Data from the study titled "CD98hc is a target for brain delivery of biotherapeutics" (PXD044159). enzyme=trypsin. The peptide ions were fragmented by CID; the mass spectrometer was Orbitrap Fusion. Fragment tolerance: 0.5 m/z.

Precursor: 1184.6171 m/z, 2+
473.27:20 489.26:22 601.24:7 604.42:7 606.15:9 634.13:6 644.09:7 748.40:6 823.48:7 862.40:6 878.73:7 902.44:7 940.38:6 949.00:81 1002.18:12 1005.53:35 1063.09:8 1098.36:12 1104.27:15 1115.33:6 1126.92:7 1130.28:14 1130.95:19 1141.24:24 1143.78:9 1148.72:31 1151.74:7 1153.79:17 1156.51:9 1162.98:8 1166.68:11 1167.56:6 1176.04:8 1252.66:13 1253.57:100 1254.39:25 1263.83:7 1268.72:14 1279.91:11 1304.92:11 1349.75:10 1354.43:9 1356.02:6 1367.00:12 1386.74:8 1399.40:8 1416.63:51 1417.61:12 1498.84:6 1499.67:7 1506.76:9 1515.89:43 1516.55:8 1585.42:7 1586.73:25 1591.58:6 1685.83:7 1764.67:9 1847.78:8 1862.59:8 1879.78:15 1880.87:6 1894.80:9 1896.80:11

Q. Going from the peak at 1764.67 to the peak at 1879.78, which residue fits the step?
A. Here the gap is 115.11, a match for aspartate (D) with its residue mass of 115.03.

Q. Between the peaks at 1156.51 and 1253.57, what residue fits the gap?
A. The step is 97.06; proline (P) has residue mass 97.05 and matches it.

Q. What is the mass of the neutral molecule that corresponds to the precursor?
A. It is 2367.220 Da, since (m/z − 1.00728) × 2 gives that value.

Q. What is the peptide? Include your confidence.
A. NEDIPNVAVYPHNGMIDLK[TMT6plex]
How sure: 99%

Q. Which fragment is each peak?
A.
489.26  y_2
604.42  y_3
949.00  y_15(2+)
1005.53  y_16(2+)
1063.09  y_17(2+)
1098.36  b_10-NH3
1115.33  b_10
1156.51  y_8
1253.57  y_9
1254.39  y_9 iso1
1416.63  y_10
1417.61  y_10 iso1
1498.84  y_11-NH3
1499.67  y_11-NH3 iso1
1515.89  y_11
1586.73  y_12
1685.83  y_13
1764.67  b_16
1879.78  b_17
1880.87  b_17 iso1
1896.80  y_15

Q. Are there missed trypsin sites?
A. Zero.